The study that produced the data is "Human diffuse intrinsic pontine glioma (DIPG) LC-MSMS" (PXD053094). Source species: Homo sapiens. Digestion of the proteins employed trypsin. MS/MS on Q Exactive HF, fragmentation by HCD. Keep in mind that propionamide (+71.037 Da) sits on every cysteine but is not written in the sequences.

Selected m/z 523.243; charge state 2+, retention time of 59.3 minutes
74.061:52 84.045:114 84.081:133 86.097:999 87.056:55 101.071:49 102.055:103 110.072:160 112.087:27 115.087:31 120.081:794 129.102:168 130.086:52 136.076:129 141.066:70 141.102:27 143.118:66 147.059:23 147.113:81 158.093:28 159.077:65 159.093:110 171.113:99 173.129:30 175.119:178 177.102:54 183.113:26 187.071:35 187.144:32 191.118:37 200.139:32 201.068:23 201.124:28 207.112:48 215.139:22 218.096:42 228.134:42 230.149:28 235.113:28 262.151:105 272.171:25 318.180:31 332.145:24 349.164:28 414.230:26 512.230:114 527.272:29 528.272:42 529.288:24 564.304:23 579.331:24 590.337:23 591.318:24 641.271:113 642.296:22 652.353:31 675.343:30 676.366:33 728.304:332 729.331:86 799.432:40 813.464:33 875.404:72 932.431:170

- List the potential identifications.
  LGFSEYCR (very strong)

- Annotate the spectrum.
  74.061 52 ?
84.045 114 immonium E-H2O
84.081 133 ?
86.097 999 immonium L/I
87.056 55 ?
101.071 49 ?
102.055 103 immonium E
110.072 160 ?
112.087 27 immonium R-NH3
115.087 31 ?
120.081 794 immonium F
129.102 168 ?
130.086 52 ?
136.076 129 immonium Y
141.066 70 ?
141.102 27 ?
143.118 66 a2
147.059 23 ?
147.113 81 ?
158.093 28 y1-NH3
159.077 65 ?
159.093 110 ?
171.113 99 b2
173.129 30 ?
175.119 178 y1
177.102 54 ?
183.113 26 ?
187.071 35 ?
187.144 32 ?
191.118 37 ?
200.139 32 ?
201.068 23 ?
201.124 28 ?
207.112 48 ?
215.139 22 ?
218.096 42 ?
228.134 42 ?
230.149 28 ?
235.113 28 ?
262.151 105 ?
272.171 25 ?
318.180 31 b3
332.145 24 ?
349.164 28 y2
414.230 26 ?
512.230 114 y3
527.272 29 ?
528.272 42 ?
529.288 24 ?
564.304 23 ?
579.331 24 ?
590.337 23 ?
591.318 24 ?
641.271 113 y4
642.296 22 ?
652.353 31 ?
675.343 30 ?
676.366 33 ?
728.304 332 y5
729.331 86 ?
799.432 40 ?
813.464 33 ?
875.404 72 ?
932.431 170 ?

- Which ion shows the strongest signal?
  Identity of m/z 86.097: immonium L/I - the immonium ion of leucine or isoleucine.

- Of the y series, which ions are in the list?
  y1, y2, y3, y4 and y5.

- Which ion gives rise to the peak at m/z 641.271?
  The identity of the m/z 641.271 peak is y4: the last 4 residues (EYCR), charge 1+.